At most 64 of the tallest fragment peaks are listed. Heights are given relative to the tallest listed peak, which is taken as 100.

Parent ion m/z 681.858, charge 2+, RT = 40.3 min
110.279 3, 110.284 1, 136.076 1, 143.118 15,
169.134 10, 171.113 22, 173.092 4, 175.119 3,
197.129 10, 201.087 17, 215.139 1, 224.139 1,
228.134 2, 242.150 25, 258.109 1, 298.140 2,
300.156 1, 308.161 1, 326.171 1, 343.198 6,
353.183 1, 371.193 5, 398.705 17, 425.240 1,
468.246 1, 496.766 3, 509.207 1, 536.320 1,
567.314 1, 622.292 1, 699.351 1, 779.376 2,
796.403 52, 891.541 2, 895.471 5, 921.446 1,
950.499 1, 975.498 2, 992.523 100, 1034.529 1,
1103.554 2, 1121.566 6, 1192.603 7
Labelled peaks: a2 = 143.118; PV-CO internal = 169.134; b2 = 171.113; AE-CO internal = 173.092; y1 = 175.119; PV internal = 197.129; AE internal = 201.087; b3-H2O = 224.139; b3 = 242.150; AEP internal = 298.140; EPV-H2O internal = 308.161; EPV internal = 326.171; a4 = 343.198; b4-H2O = 353.183; b4 = 371.193; y6 2+ = 398.705; b5 = 468.246; y8 2+ = 496.766; PM[Dioxidation]TF internal = 509.207; y4 = 536.320; b6 = 567.314; PM[Dioxidation]TFI internal = 622.292; y5 = 699.351; y6-NH3 = 779.376; y6 = 796.403; y7 = 895.471; y8-NH3 = 975.498; y8 = 992.523; y9-H2O = 1103.554; y9 = 1121.566; y10 = 1192.603
Rank 1: GIAEPVPM[Dioxidation]TFIR
Probability: 0.90
Modifications: dioxidation on M8
Elemental formula: C61H99N15O18S
Matched intensity: 95%
Backbone bonds with an ion: 8 of 11
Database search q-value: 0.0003
Species: Prevotella intermedia
Precursor neutral mass: 1361.701 Da

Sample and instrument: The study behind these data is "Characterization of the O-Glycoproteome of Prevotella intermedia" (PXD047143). The biological material was derived from Prevotella intermedia ATCC 25611 = DSM 20706. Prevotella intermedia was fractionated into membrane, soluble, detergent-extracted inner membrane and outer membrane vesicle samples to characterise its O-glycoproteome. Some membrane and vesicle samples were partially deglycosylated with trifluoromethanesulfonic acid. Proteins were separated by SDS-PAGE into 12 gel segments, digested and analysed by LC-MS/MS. The sample: strain: ATCC 25611. The digesting enzyme was trypsin. The spectra come from Orbitrap Fusion Lumos, and fragmentation was by HCD.